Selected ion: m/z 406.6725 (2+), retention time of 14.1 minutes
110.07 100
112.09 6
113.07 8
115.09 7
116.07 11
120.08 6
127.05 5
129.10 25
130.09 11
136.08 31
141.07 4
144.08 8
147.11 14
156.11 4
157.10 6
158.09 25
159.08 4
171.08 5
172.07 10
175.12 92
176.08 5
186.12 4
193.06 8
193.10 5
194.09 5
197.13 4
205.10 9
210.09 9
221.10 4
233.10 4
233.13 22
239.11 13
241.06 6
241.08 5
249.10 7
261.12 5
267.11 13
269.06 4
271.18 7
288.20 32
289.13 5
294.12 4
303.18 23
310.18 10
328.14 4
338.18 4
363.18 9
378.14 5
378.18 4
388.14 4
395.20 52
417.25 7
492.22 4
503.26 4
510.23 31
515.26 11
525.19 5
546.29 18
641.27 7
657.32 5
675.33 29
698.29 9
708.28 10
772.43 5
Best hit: NGMDGYR
Chance of being right: 0.99
Other contenders: none
Calculated monoisotopic mass: 811.3283 Da
Error: +2.7 ppm
Share of listed intensity explained: 34%
Cleavages seen: 6 of 6
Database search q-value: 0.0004
Protein: Lysozyme C-1 (Lyz1, P17897)
Residues: 33-39
Organism: Mus musculus
Precursor neutral mass: 811.330 Da
Fragment assignments:
112.09  immonium R-NH3
136.08  immonium Y
144.08  a2
158.09  y1-NH3
172.07  b2
175.12  y1
338.18  y2
378.18  y3-NH3
395.20  y3
492.22  y4-H2O
510.23  y4
641.27  y5
698.29  y6

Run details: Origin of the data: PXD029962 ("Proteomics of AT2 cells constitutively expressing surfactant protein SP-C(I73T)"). The sample was obtained from Mus musculus. The digest was prepared with trypsin. Acquired on Q Exactive HF with HCD.